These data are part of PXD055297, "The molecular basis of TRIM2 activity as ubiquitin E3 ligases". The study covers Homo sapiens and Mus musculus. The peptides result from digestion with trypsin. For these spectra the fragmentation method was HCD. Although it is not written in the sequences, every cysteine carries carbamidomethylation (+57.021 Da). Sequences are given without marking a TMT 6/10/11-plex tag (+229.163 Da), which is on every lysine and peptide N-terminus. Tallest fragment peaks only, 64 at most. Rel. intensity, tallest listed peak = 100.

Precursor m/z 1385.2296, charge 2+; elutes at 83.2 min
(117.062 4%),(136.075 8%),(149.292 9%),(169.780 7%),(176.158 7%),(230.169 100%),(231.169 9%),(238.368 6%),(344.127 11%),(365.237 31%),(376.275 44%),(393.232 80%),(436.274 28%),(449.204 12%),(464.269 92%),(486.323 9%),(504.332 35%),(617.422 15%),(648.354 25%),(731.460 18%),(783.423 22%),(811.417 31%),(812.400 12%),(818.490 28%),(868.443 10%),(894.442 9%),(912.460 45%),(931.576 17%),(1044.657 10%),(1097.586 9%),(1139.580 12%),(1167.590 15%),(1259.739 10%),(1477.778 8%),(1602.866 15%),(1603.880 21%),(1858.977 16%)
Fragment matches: whole tag 230.169, b2 464.269, b1 393.232, b6 912.460, y1 376.275, y2 504.332, a1 365.237, b5 811.417, a2 436.274, y5 818.490, b4 648.354, a5 783.423, y12 M+1 1603.880, y4 731.460, y6 931.576, y12 1602.866, y3 617.422, b9 1167.590, int. PSYT 449.204, int. PMD 344.127, y7 1044.657, y9 1259.739, y2-H2O 486.323, imm Y 136.075
Best match: YAPSYTPSAPMDTNLLSNIQK
Confidence: 99%
Could also be: none close
Mods: only the fixed ones | Formula: C118[13C]8H199N27[15N]2O38S | Cleavages seen: 14 of 20 | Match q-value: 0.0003 | Measured neutral mass: 2768.445 Da